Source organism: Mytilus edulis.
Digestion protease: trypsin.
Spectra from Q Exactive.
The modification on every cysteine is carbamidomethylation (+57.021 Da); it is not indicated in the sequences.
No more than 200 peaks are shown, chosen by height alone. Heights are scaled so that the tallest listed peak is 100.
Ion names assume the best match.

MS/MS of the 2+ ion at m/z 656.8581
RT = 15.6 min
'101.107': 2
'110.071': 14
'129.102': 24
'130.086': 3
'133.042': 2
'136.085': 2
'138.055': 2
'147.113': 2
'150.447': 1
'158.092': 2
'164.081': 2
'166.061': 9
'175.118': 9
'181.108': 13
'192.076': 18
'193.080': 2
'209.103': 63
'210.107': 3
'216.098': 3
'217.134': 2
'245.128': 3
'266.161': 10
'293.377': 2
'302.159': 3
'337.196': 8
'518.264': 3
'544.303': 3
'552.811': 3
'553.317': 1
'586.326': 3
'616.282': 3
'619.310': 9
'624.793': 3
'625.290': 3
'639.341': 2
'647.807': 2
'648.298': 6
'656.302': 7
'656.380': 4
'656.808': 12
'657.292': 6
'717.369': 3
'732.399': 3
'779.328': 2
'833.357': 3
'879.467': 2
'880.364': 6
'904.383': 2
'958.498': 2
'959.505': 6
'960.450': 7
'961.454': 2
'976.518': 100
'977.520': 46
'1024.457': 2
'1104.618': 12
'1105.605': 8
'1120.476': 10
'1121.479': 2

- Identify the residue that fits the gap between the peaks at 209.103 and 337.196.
  The gap amounts to 128.093; the matching residue is lysine (K) at residue mass 128.095.

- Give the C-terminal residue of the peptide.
  R, arginine.

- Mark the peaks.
  175.118 (y1) | 518.264 (y5) | 619.310 (y6) | 732.399 (y7) | 879.467 (y8) | 976.518 (y9) | 1104.618 (y10) | 552.811 (y10^2) | 209.103 (b2) | 337.196 (b3) | 158.092 (y1-17) | 958.498 (y9-18) | 544.303 (y10-17^2) | 181.108 (a2) | 216.098 (int(SAG)) | 217.134 (int(PF-28)) | 245.128 (int(PF)) | 266.161 (int(HK)) | 101.107 (imm. K) | 110.071 (imm. H) | 210.107 (b2 13C) | 553.317 (y10^2 13C) | 977.520 (y9 13C)

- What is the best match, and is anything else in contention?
  1) AHKPFLTSAGQR	0.99

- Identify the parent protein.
  K16330 (MEDL_6946, A0A8S3QAM9), residues 448 to 459.

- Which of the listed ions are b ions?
  b2 and b3.

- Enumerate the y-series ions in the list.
  y1, y5, y6, y7, y8, y9 and y10.

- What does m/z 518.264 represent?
  m/z 518.264 represents y5, namely the last 5 residues (SAGQR), charge 1+.